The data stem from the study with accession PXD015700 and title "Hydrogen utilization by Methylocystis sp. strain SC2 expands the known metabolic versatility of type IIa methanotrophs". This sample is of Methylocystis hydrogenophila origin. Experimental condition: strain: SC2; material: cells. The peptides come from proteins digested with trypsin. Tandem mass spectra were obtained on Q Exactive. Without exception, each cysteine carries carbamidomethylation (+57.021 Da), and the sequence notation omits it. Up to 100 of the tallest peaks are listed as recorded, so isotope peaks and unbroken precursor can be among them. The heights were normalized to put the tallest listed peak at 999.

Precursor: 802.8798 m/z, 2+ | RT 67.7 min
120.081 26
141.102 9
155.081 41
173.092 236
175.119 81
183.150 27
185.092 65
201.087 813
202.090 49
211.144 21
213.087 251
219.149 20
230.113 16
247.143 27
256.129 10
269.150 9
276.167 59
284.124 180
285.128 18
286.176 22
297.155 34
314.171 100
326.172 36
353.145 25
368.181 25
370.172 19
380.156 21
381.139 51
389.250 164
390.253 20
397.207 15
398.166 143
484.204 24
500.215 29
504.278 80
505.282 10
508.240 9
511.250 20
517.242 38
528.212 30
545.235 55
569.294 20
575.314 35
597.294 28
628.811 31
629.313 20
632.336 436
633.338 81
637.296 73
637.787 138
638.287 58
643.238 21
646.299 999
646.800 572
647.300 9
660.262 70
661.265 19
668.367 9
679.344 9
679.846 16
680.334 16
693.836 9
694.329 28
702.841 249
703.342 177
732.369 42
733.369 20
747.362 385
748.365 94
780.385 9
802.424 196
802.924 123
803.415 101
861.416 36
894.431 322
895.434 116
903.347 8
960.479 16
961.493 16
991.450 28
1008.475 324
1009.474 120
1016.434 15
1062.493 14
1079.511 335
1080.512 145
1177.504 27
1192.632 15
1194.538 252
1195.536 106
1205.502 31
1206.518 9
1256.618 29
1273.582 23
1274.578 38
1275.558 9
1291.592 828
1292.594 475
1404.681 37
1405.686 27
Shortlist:
- AELPDANFDGADLTR 99%
PTMs: none | Error: -1.7 ppm | Matched intensity: 87% | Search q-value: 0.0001 | Measured neutral mass: 1603.745 Da
Fragment matches: 646.299 y12++, 1291.592 y12, 201.087 b2, 646.800 y12++ isotope, 1292.594 y12 isotope, 632.336 y6, 747.362 y7, 1079.511 y10, 1008.475 y9, 894.431 y8, 1194.538 y11, 213.087 int. PD, 702.841 y13++, 173.092 a2, 284.124 int. PDA, 703.342 y13++ isotope, 389.250 y3, 1080.512 y10 isotope, 398.166 int. PDAN, 637.787 y12-NH3++, 1009.474 y9 isotope, 895.434 y8 isotope, 1195.536 y11 isotope, 314.171 b3, 748.365 y7 isotope, 633.338 y6 isotope, 175.119 y1, 504.278 y4, 637.296 y12-H2O++, 660.262 int. PDANFD, 185.092 int. PD-CO, 276.167 y2, 638.287 y12-NH3++ isotope, 545.235 int. PDANF, 202.090 b2 isotope, 1404.681 y13, 326.172 int. LPD, 575.314 y5, 991.450 y9-NH3, 694.329 y13-NH3++, 183.150 int. LP-CO, 1177.504 y11-NH3, 1405.686 y13 isotope, 120.081 imm. F, 1273.582 y12-H2O, 286.176 a3, 211.144 int. LP, 390.253 y3 isotope, 661.265 int. PDANFD isotope, 285.128 int. PDA isotope, 397.207 int. LPDA, 1062.493 y10-NH3, 505.282 y4 isotope, 693.836 y13-H2O++, 508.240 b5-H2O, 647.300 y12++ 2nd isotope